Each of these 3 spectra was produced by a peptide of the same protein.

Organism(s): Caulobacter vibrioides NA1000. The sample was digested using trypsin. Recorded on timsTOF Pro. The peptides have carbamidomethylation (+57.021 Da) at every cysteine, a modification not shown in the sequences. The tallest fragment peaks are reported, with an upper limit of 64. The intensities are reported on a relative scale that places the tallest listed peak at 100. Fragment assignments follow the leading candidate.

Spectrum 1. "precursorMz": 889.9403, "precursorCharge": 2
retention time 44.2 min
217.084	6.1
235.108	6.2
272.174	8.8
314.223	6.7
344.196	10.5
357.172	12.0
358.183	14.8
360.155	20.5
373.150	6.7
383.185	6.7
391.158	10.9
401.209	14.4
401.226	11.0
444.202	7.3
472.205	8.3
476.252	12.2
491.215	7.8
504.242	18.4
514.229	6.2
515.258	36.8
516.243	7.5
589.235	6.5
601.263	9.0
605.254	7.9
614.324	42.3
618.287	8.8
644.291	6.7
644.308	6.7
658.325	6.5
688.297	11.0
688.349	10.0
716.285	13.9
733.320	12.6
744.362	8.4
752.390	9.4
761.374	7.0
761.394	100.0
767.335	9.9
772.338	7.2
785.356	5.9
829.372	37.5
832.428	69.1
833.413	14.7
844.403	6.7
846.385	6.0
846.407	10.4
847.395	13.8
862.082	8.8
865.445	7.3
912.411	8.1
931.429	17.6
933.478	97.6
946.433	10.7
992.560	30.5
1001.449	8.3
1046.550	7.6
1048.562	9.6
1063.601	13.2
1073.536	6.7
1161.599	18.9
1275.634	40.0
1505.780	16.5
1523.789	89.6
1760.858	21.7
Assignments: {"y2": 272.174, "b4": 357.172, "y3": 401.209, "a5": 476.252, "b5": 504.242, "y4": 515.258, "b6-NH3": 601.263, "y5": 614.324, "b6": 618.287, "b7-NH3": 716.285, "b7": 733.320, "y6-NH3": 744.362, "y6": 761.394, "b8-NH3": 829.372, "y7": 832.428, "b8": 846.407, "y8": 933.478, "b10-NH3": 1001.449, "y9": 1046.550, "y10": 1161.599, "y11": 1275.634}
Match: GAIDFNN(+0.98)LTAFVNEPR
Reliability: 99%

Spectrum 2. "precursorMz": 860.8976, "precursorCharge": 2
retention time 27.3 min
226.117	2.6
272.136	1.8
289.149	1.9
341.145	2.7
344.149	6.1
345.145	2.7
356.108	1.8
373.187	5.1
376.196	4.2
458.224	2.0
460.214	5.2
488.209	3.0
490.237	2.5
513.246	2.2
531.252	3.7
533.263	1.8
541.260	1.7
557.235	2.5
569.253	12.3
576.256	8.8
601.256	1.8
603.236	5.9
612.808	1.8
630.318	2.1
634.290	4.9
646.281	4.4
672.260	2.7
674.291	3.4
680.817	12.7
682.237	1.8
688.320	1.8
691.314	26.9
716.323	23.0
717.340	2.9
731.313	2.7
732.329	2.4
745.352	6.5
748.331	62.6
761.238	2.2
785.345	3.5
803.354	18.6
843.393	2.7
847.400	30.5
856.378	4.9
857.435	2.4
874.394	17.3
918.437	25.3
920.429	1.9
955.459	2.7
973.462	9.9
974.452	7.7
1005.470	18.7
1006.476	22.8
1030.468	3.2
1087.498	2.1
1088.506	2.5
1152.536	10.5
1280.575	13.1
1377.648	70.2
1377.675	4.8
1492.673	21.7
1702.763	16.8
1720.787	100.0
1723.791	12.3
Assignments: {"internal PQ": 226.117, "y2-NH3": 272.136, "internal DPQ": 341.145, "b3": 344.149, "internal PQF": 373.187, "y3": 376.196, "internal DPQF": 488.209, "y4": 490.237, "internal PQFSA": 531.252, "a5": 541.260, "b5": 569.253, "y6": 634.290, "y7-NH3": 674.291, "y14-NH3^2+": 680.817, "y7": 691.314, "b6": 716.323, "y8": 748.331, "b7-H2O": 785.345, "b7": 803.354, "y9": 847.400, "b8-H2O": 856.378, "b8": 874.394, "y10": 918.437, "b9-H2O": 955.459, "b9": 973.462, "y11": 1005.470, "y11 isotope": 1006.476, "b11": 1087.498, "b11 isotope": 1088.506, "y12": 1152.536, "y14": 1377.648, "y15": 1492.673, "precursor": 1720.787}
Match: IDDPQFSAVGGGSNSNR
Reliability: 99%

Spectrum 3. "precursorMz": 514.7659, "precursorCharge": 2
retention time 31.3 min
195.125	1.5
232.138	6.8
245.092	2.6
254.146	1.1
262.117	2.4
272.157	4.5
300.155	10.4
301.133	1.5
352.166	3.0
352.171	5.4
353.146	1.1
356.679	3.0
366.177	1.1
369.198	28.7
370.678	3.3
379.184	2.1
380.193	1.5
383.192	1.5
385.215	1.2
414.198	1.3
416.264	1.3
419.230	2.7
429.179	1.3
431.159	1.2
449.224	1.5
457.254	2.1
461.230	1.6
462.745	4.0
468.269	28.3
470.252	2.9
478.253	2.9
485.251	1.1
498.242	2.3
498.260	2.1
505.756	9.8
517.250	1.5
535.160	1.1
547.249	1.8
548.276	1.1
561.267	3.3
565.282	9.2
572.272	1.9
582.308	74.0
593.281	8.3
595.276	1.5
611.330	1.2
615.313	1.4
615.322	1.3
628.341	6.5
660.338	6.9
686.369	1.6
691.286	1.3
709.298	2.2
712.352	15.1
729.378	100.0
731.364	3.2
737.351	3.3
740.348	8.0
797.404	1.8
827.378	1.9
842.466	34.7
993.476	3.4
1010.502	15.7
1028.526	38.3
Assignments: {"y2": 232.138, "internal FN": 262.117, "a3": 272.157, "b3": 300.155, "y3-NH3": 352.171, "y6-NH3^2+": 356.679, "y3": 369.198, "y8^2+": 457.254, "y4": 468.269, "precursor-H2O^2+": 505.756, "b5": 561.267, "y5-NH3": 565.282, "y5": 582.308, "b6": 660.338, "y6-NH3": 712.352, "y6": 729.378, "b7": 797.404, "y7": 842.466, "precursor": 1028.526}
Match: DALFNVHGR
Reliability: 99%

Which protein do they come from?
TonB-dependent receptor (CCNA_02048, A0A0H3C9P0).

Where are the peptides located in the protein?
DALFNVHGR (250-258), IDDPQFSAVGGGSNSNR (533-549), GAIDFNNLTAFVNEPR (701-716).

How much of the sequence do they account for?
Of 726 residues, they cover 42 (6%).